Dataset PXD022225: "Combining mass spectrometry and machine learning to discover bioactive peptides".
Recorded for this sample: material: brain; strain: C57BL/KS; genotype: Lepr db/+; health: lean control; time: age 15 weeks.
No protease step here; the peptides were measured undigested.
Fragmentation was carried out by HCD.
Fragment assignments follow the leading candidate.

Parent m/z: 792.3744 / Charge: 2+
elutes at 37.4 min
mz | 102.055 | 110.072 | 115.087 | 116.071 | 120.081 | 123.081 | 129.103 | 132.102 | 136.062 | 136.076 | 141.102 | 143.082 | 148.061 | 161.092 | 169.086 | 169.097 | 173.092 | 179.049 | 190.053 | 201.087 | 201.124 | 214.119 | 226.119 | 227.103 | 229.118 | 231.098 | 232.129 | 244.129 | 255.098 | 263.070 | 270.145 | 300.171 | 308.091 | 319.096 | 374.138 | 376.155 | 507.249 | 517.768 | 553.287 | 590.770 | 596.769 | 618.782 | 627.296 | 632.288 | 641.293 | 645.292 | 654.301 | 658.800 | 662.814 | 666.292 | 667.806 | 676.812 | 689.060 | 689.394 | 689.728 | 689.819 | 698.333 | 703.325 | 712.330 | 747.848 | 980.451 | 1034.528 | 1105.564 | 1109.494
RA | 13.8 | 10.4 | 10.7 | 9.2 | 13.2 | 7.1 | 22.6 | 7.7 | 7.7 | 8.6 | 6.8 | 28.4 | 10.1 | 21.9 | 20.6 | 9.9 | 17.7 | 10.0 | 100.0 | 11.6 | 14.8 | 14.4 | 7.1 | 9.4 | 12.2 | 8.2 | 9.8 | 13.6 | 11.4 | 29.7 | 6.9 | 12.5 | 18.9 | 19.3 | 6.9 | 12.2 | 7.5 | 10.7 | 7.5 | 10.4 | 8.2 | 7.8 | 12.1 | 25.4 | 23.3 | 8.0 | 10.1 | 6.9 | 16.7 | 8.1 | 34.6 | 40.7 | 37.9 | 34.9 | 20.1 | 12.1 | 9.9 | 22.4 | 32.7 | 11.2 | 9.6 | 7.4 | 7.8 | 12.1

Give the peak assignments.
102.06: immonium E, 110.07: immonium H, 143.08: y2-18, 161.09: y2, 190.05: b1, 214.12: y3-18, 226.12: int. TAA-18, 232.13: y3, 244.13: int. TAA, 255.10: b2-64, 319.10: b2, 596.77: b10-18^2, 632.29: b11-18^2, 641.29: b11^2, 666.29: b5, 667.81: b12-18^2, 676.81: b12^2, 703.33: b13-18^2, 712.33: b13^2, 747.85: b14^2, 980.45: b8, 1109.49: b9

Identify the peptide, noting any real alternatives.
(+42.01)-M(+15.99)EPLHKDAETAAAAA (prob. 0.99)

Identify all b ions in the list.
b1, b2, b5, b8, b9, b11, b12, b13 and b14.

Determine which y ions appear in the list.
y2 and y3.

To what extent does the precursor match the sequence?
Calculated m/z: 792.3721; error: +2.9 ppm.